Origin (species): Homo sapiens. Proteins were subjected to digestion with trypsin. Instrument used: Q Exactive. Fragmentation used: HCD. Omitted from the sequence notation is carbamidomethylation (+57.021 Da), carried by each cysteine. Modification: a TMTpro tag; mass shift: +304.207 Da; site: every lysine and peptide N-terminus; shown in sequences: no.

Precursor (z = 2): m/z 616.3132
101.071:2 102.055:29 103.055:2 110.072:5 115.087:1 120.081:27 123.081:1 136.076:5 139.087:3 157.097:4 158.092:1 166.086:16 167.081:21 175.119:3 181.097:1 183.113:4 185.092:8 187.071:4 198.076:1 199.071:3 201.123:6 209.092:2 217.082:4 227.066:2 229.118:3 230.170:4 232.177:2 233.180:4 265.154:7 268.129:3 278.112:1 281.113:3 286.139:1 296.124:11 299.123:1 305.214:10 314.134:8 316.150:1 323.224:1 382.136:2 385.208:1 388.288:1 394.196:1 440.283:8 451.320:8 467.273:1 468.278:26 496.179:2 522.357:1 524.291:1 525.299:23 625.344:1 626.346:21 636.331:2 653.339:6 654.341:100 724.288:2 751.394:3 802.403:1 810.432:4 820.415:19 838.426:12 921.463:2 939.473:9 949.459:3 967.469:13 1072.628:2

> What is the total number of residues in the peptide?
Peptide length = 8 residues.

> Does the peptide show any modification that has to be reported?
Negative.

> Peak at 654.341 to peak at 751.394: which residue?
A gap of 97.053 fits proline (P), residue mass 97.053.

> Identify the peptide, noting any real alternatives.
#1 YGEPSEVF, probability 99%

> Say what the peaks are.
166.086	y1
265.154	y2
394.196	y3
468.278	b1
525.299	b2
654.341	b3
751.394	b4
838.426	b5
967.469	b6
636.331	b3-18
820.415	b5-18
949.459	b6-18
440.283	a1
626.346	a3
810.432	a5
939.473	a6
157.097	internal-PS-28
167.081	internal-PS-18
185.092	internal-PS
187.071	internal-GE
199.071	internal-SE-18
201.123	internal-EV-28
217.082	internal-SE
229.118	internal-EV
296.124	internal-EPS-18
314.134	internal-EPS
316.150	internal-SEV
102.055	imm. E
120.081	imm. F
136.076	imm. Y
305.214	tag ion

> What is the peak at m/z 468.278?
m/z 468.278 is due to b1, that is, the first residue (Y), charge 1+.

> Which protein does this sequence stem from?
Paraspeckle component 1 (PSPC1, Q8WXF1), residues 105 to 112.

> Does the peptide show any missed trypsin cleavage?
None.